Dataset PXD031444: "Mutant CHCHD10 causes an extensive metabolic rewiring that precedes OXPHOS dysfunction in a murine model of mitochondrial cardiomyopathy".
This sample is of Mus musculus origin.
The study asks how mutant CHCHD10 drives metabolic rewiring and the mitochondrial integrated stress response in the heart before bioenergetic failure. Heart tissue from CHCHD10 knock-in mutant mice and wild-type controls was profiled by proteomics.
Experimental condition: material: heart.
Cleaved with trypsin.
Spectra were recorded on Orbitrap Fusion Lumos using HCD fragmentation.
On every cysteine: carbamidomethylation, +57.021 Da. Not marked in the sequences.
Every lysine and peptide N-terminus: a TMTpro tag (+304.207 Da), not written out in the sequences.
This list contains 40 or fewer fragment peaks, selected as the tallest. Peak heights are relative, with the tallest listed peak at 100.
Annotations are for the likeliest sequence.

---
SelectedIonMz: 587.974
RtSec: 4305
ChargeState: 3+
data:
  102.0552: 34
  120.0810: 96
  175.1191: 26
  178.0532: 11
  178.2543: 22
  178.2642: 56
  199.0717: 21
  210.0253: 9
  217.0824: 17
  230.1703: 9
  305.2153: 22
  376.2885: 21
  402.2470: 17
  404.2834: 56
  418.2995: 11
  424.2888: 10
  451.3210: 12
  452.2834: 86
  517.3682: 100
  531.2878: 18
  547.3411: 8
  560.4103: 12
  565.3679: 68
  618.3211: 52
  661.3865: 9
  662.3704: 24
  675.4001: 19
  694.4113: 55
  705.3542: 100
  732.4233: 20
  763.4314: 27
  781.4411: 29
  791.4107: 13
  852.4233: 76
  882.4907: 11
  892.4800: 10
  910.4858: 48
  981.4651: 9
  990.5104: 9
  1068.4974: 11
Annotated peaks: 175.1191 -> y1 | 402.2470 -> y3 | 531.2878 -> y4 | 618.3211 -> y5 | 705.3542 -> y6 | 852.4233 -> y7 | 981.4651 -> y8 | 1068.4974 -> y9 | 452.2834 -> b1 | 565.3679 -> b2 | 694.4113 -> b3 | 781.4411 -> b4 | 910.4858 -> b5 | 763.4314 -> b4-H2O | 892.4800 -> b5-H2O | 424.2888 -> a1 | 882.4907 -> a5 | 199.0717 -> internal-ES-H2O | 217.0824 -> internal-ES | 102.0552 -> E immonium | 120.0810 -> F immonium | 305.2153 -> intact tag
Putative peptide: FLESEFSSENLR
Assignment confidence: 0.99
Alternative assignments: n/a
Explained intensity: 67%; Residues whose order the peaks leave open: N10-L11